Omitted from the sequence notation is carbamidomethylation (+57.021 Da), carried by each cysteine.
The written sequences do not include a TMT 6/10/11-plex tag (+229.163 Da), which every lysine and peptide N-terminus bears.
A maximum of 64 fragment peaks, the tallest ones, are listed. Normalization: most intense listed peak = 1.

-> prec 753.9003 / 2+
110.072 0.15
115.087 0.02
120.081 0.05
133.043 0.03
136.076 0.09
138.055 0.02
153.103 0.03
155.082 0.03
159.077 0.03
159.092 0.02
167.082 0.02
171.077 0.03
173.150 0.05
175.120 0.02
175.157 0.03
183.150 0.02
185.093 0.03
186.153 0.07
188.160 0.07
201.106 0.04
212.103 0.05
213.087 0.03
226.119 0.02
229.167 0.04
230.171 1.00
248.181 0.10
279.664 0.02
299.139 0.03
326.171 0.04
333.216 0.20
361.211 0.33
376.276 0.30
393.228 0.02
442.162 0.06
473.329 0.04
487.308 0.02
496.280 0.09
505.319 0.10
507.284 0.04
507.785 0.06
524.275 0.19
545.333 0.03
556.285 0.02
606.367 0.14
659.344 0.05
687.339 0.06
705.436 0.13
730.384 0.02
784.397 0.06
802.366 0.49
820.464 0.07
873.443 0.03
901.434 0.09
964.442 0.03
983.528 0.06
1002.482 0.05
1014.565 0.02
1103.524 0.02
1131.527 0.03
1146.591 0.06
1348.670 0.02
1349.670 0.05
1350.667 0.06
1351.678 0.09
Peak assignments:
376.276 y1 +K
505.319 y2 +E
606.367 y3 +T
705.436 y4 +V
820.464 y5 +N[Deamidated]
983.528 y6 +Y
1146.591 y7 +Y
361.211 b1 +M
524.275 b2 +Y
687.339 b3 +Y
802.366 b4 +N[Deamidated]
901.434 b5 +V
1002.482 b6 +T
1131.527 b7 +E
487.308 y2-H2O
333.216 a1
496.280 a2
659.344 a3
873.443 a5
1103.524 a7
442.162 int(YYN[Deamidated])
136.076 imm. Y
230.171 intact tag
Hits:
1. MYYN[Deamidated]VTEK | 99%
PTMs: deamidation on N4
Theoretical neutral mass: 1505.7842 Da
Backbone bonds with an ion: 7 of 7
Protein match: Prolyl 3-hydroxylase 1 (P3h1, Q3V1T4)
Taxon: Mus musculus
Measured neutral mass: 1505.786 Da
Order not fixed by the main ion series: none

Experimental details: Species sampled: Mus musculus. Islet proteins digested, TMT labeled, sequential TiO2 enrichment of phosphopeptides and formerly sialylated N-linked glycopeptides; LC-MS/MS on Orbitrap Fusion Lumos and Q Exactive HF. Recorded for this sample: strain: C57BL/6J; material: pancreatic islets.